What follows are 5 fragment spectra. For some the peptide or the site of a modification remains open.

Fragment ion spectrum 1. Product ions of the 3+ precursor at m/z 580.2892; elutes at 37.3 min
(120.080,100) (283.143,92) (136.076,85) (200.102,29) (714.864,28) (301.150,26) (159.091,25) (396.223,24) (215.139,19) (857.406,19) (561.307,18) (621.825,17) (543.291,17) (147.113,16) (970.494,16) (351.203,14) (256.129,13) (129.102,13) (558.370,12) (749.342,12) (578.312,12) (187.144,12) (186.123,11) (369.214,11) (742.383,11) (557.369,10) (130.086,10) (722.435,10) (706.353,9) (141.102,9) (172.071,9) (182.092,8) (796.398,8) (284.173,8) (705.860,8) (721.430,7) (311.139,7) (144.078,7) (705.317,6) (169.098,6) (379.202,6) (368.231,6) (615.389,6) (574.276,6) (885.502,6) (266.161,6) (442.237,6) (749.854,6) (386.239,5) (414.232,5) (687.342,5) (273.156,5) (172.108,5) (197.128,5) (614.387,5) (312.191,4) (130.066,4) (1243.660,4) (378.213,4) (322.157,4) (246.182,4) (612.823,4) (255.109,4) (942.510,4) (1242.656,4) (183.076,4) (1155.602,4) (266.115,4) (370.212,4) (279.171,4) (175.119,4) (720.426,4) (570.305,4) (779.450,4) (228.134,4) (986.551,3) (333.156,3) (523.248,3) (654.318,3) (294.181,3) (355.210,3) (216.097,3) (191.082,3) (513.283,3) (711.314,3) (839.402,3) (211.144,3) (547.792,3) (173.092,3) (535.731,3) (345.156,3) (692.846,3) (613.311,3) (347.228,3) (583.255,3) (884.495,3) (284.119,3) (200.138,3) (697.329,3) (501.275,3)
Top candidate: FYWSK(cam)LDAQTSAHK (90%)
PTMs: carbamidomethylation on K5
Calculated mass: 1737.8475 Da
Cleavages seen: 12 of 13
Precursor neutral mass: 1737.846 Da
Peak labels: 120.080 is imm(F), 129.102 is y1-H2O, 130.086 is y1-NH3, 136.076 is imm(Y), 147.113 is y1, 159.091 is imm(W), 172.108 is AQ-CO internal, 200.102 is AQ internal, 266.161 is y2-H2O, 273.156 is SK(cam) internal, 283.143 is a2, 284.173 is y2, 301.150 is AQT internal, 311.139 is b2, 355.210 is y3, 368.231 is SK(cam)L-H2O internal, 386.239 is SK(cam)L internal, 414.232 is K(cam)LD internal, 442.237 is y4, 543.291 is y5, 574.276 is prec-H2O³⁺, 578.312 is y10²⁺, 612.823 is y11-H2O²⁺, 613.311 is y11-NH3²⁺, 621.825 is y11²⁺, 654.318 is y6-NH3, 705.860 is y12-H2O²⁺, 706.353 is y12-NH3²⁺, 714.864 is y12²⁺, 742.383 is y7, 796.398 is y13²⁺, 839.402 is y8-H2O, 857.406 is y8, 970.494 is y9, 1155.602 is y10, 1242.656 is y11, 1243.660 is y11 isotope

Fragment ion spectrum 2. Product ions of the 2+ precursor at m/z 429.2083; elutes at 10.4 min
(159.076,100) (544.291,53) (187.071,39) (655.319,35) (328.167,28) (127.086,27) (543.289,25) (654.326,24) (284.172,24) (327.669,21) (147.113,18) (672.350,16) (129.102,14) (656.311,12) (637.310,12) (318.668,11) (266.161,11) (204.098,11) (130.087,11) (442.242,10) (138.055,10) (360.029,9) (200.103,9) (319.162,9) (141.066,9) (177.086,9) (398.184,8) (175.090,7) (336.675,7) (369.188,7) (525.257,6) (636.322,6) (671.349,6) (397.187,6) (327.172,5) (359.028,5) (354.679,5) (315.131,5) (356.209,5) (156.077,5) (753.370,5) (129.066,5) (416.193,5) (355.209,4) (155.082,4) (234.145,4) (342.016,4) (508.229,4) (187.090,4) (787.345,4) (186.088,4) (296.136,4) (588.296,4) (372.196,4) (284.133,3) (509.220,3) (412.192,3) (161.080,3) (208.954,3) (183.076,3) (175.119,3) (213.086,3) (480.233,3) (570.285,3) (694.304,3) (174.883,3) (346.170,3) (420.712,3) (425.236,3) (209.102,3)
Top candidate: DAQTSAHK (99%)
PTMs: none
Calculated mass: 856.4039 Da
Cleavages seen: 6 of 7
Precursor neutral mass: 856.402 Da
Peak labels: 129.102 is y1-H2O, 130.087 is y1-NH3, 147.113 is y1, 159.076 is a2, 187.071 is b2, 266.161 is y2-H2O, 284.172 is y2, 296.136 is SAH internal, 315.131 is b3, 327.172 is y6-H2O²⁺, 355.209 is y3, 442.242 is y4, 543.289 is y5, 654.326 is y6-NH3, 671.349 is y6

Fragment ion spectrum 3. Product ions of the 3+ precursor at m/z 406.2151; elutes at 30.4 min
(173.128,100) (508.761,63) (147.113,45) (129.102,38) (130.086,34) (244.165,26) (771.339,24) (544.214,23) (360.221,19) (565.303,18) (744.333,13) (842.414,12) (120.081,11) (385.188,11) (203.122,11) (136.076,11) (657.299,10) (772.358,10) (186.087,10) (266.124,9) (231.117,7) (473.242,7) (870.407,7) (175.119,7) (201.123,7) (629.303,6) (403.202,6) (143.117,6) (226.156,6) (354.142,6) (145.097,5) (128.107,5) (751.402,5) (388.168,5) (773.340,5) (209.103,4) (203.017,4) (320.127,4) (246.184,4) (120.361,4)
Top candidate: SLAH(cam)YDIGGVK (85%)
PTMs: carbamidomethylation on H4
Calculated mass: 1215.6248 Da
Cleavages seen: 9 of 10
Precursor neutral mass: 1215.623 Da
Peak labels: 129.102 is y1-H2O, 130.086 is y1-NH3, 136.076 is imm(Y), 147.113 is y1, 173.128 is a2, 201.123 is b2, 244.165 is a3, 246.184 is y2, 266.124 is AH(cam) internal, 360.221 is y4, 473.242 is y8²⁺, 508.761 is y9²⁺, 544.214 is AH(cam)YD internal, 565.303 is y10²⁺, 629.303 is b5, 744.333 is b6, 751.402 is y7

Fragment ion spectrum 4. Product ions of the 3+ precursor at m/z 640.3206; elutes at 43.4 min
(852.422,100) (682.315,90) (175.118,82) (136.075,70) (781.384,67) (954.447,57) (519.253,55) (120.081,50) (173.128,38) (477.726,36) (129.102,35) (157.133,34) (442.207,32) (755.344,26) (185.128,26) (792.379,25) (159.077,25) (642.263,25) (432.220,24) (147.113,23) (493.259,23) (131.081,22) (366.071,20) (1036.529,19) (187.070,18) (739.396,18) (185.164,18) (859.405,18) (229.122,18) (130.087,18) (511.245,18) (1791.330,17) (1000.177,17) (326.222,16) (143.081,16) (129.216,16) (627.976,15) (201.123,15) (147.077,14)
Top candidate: (cam)-TAHSMGIQAIAVYSAADR (55%) or TAH(cam)SMGIQAIAVYSAADR (25%)
Positional isomers that this scan does not fully resolve.
Precursor neutral mass: 1917.940 Da
Peak labels (first sequence): 131.081 is a1, 136.075 is imm(Y), 143.081 is AA internal, 157.133 is AI-CO internal, 159.077 is b1, 175.118 is y1, 185.128 is AI internal, 187.070 is AD internal, 432.220 is y4, 442.207 is b8²⁺, 477.726 is b9²⁺, 519.253 is y5, 642.263 is b6, 682.315 is y6, 755.344 is b7, 781.384 is y7, 852.422 is y8, 954.447 is b9

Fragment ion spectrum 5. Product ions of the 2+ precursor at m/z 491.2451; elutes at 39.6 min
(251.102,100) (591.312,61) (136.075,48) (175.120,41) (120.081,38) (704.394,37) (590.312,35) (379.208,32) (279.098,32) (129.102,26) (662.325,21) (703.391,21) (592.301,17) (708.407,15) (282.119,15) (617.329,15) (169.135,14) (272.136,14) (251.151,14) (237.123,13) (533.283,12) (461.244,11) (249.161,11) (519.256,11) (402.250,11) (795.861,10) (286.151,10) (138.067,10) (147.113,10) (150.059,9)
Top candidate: DYLGMINR (99%)
PTMs: none
Calculated mass: 980.4750 Da
Cleavages seen: 5 of 7
Precursor neutral mass: 980.476 Da
Peak labels: 136.075 is imm(Y), 175.120 is y1, 251.102 is a2, 272.136 is y2-NH3, 279.098 is b2, 402.250 is y3, 533.283 is y4, 590.312 is y5, 703.391 is y6

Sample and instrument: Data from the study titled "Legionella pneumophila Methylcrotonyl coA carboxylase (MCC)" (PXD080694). The study covers Legionella pneumophila subsp. pneumophila and Legionella pneumophila subsp. pneumophila str. Philadelphia 1. Endogenous methylcrotonyl-CoA carboxylase from Legionella pneumophila was purified by affinity chromatography and resolved by SDS-PAGE. Excised gel bands were analysed by mass spectrometry to confirm the protein components identified in the cryo-EM structure. Digestion: trypsin. The mass spectrometer was Orbitrap Exploris 240.